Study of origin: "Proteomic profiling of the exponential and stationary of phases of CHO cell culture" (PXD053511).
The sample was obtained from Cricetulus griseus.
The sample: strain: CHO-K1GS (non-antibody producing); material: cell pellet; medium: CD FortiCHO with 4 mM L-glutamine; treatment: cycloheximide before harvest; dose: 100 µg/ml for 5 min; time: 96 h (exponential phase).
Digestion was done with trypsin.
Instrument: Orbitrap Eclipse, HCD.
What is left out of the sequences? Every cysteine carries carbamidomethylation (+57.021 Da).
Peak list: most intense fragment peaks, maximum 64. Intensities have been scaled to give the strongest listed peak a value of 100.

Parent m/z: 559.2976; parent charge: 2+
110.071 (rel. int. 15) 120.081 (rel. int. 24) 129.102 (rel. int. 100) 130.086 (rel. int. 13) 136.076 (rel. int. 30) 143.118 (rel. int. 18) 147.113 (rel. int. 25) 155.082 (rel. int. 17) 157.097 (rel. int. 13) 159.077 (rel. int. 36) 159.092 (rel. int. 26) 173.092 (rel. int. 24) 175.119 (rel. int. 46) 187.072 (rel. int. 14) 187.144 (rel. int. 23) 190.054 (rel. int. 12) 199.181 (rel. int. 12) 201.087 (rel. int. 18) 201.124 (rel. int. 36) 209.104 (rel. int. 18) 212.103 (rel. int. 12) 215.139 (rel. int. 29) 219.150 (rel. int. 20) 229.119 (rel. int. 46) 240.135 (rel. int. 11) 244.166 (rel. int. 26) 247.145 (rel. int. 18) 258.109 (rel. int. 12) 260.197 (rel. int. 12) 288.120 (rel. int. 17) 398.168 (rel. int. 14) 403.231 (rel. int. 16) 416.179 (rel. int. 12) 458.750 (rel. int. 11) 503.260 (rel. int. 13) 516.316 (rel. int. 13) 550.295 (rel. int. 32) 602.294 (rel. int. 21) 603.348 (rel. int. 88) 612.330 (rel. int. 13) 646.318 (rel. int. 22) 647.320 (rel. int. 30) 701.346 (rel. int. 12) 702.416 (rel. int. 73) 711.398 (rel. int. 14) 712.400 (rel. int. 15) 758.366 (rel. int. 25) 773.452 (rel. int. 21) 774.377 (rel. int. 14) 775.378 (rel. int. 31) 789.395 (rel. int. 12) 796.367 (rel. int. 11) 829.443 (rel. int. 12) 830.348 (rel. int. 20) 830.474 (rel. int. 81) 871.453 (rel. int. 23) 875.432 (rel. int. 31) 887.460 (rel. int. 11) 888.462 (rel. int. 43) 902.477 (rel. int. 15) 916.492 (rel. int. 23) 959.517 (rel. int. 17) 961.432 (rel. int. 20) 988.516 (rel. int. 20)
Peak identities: 159.077 = b2 | 175.119 = y1 | 258.109 = int(EGA) | 288.120 = b3 | 398.168 = b5-H2O | 403.231 = y3 | 416.179 = b5 | 516.316 = y4 | 550.295 = precursor-H2O^2+ | 603.348 = y5 | 702.416 = y6 | 773.452 = y7 | 830.474 = y8 | 959.517 = y9
Likeliest peptide: TGEGAVSLVER
Estimated probability: 99%
Close rivals: none
Modified residues: none | Monoisotopic mass: 1116.5775 Da | Intensity explained: 31% | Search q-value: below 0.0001 | Measured neutral mass: 1116.581 Da